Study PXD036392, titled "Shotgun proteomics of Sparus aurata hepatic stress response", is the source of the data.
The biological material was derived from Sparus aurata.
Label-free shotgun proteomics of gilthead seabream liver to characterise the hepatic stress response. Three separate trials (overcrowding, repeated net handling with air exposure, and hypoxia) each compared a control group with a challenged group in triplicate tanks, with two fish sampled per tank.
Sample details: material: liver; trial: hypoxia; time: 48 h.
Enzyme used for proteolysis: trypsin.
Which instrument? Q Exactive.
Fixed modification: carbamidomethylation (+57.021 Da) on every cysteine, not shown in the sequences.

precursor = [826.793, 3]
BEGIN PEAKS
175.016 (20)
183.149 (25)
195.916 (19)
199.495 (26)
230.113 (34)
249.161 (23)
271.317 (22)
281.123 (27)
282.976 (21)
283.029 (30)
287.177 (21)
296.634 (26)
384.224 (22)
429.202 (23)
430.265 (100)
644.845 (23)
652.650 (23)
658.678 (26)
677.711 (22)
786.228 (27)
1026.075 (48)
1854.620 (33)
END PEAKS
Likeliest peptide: QTSIPIYDRVPFLEIYIPSVK, low
Peak annotations:
BEGIN PEAKS
175.016 (20) <unassigned>
183.149 (25) <unassigned>
195.916 (19) <unassigned>
199.495 (26) <unassigned>
230.113 (34) <b2>
249.161 (23) <unassigned>
271.317 (22) <unassigned>
281.123 (27) <unassigned>
282.976 (21) <unassigned>
283.029 (30) <unassigned>
287.177 (21) <unassigned>
296.634 (26) <unassigned>
384.224 (22) <unassigned>
429.202 (23) <unassigned>
430.265 (100) <y4>
644.845 (23) <unassigned>
652.650 (23) <unassigned>
658.678 (26) <unassigned>
677.711 (22) <unassigned>
786.228 (27) <unassigned>
1026.075 (48) <unassigned>
1854.620 (33) <unassigned>
END PEAKS